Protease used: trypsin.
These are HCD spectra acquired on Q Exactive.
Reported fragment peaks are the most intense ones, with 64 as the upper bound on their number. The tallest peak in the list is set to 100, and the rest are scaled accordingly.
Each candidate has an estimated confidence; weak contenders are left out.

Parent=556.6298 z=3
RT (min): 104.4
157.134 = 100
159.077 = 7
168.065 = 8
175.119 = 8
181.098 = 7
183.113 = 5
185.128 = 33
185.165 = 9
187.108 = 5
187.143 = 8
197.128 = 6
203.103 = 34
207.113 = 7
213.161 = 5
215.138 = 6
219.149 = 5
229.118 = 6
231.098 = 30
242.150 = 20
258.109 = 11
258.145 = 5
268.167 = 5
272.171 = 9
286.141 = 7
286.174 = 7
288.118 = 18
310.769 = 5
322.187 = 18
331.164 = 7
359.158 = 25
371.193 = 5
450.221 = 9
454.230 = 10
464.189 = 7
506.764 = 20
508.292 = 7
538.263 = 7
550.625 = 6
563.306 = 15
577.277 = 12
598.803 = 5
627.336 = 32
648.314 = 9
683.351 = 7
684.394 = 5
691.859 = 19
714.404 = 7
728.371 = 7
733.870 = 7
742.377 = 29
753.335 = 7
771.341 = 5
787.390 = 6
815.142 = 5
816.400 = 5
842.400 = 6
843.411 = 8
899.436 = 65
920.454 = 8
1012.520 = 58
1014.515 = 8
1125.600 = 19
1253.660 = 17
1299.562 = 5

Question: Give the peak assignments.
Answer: 157.134 = a2 | 185.128 = b2 | 187.143 = internal IT-CO | 197.128 = internal IT-H2O | 203.103 = internal TE-CO | 215.138 = internal IT | 231.098 = internal TE | 242.150 = internal GAI | 258.109 = internal EGA | 268.167 = b3-H2O | 286.174 = b3 | 288.118 = internal TEG | 359.158 = internal TEGA | 371.193 = internal EGAI | 450.221 = y7++ | 454.230 = b5-H2O | 506.764 = y8++ | 550.625 = precursor-H2O+++ | 563.306 = y9++ | 627.336 = y11++ | 691.859 = y12++ | 728.371 = y5 | 733.870 = y13-NH3++ | 742.377 = y13++ | 899.436 = y7 | 1012.520 = y8 | 1125.600 = y9 | 1253.660 = y11

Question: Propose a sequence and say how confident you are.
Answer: AITEGAILGNYRFDK
Conf.: 99%
Close rivals: none

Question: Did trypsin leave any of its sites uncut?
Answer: 1 missed: after R12.